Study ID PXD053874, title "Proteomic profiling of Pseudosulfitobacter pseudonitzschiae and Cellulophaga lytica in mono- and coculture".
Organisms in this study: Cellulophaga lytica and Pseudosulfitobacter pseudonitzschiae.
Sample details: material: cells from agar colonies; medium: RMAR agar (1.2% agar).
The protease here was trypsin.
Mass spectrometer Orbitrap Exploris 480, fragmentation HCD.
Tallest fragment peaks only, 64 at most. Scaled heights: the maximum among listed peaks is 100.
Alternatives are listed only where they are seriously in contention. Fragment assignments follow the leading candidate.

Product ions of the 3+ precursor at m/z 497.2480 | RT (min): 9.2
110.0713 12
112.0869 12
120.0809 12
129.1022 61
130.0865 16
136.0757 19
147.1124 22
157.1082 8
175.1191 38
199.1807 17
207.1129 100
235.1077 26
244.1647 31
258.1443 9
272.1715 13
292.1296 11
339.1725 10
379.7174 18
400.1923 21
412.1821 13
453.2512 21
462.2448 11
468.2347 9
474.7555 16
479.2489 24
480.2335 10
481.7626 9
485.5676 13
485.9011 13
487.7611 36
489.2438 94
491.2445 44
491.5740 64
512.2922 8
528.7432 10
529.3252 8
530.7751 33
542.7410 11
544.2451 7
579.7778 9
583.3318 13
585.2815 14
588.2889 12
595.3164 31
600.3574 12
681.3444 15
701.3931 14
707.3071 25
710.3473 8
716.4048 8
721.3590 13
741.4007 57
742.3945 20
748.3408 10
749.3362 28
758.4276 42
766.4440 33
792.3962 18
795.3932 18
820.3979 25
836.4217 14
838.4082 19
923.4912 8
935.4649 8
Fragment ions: 110.0713 H immonium; 129.1022 y1-H2O; 130.0865 y1-NH3; 136.0757 Y immonium; 147.1124 y1; 258.1443 y2-H2O; 339.1725 b6-H2O++; 412.1821 b4-H2O; 462.2448 y7++; 491.2445 p-H2O+++; 491.5740 p-NH3+++; 530.7751 y8++; 542.7410 b9-NH3++; 579.7778 y9-NH3++; 588.2889 y9++; 681.3444 y5; 795.3932 y6; 923.4912 y7
Peptide candidates: {"QSVDHKNEYLEK": "almost certain, 99%"}
Modifications: none | Cleavages seen: 6 of 11 | From protein: Ribonuclease Y (rny, F0RFB2) | Protein positions: 118-129 | Specificity: one end was not made by the enzyme